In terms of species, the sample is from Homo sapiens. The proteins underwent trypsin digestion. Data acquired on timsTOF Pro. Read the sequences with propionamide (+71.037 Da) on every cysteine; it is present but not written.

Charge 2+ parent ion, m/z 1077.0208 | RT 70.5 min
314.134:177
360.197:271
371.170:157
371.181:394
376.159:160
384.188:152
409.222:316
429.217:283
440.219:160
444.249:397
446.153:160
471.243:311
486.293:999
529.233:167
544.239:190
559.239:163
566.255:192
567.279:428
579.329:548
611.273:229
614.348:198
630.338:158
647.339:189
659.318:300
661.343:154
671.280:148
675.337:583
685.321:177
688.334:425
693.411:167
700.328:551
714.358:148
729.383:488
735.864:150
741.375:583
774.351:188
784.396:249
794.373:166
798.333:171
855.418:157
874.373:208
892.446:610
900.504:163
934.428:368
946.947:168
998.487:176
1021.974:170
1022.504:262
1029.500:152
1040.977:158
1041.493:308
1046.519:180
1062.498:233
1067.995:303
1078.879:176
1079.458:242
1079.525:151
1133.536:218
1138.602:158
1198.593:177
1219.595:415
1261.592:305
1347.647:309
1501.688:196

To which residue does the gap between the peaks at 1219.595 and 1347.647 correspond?
They sit 128.052 apart, and that matches glutamine (Q) (residue mass 128.059).

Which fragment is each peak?
486.293 -> y4, 614.348 -> y5 +Q, 729.383 -> y6 +D, 892.446 -> y7 +Y, 1219.595 -> y10 +QAQ, 1347.647 -> y11 +Q, 946.947 -> y16^2, 360.197 -> b3 +M(ox)IV, 675.337 -> b6 +SDI, 934.428 -> b8 +MQ, 1062.498 -> b9 +Q, 1133.536 -> b10 +A, 1261.592 -> b11 +Q, 429.217 -> b4-18, 544.239 -> b5-18, 647.339 -> a6, 1067.995 -> parent-18^2

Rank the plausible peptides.
M(ox)IVSDIMQQAQYDQPLEK
Confidence in the match: firm, 99%

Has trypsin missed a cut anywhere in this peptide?
Zero.

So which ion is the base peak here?
Peak at m/z 486.293, assigned y4: the last 4 residues (PLEK), charge 1+.

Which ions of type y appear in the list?
y4, y5, y6, y7, y10, y11 and y16.

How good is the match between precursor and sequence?
Theory gives m/z 1077.0163; the error is then +4.2 ppm.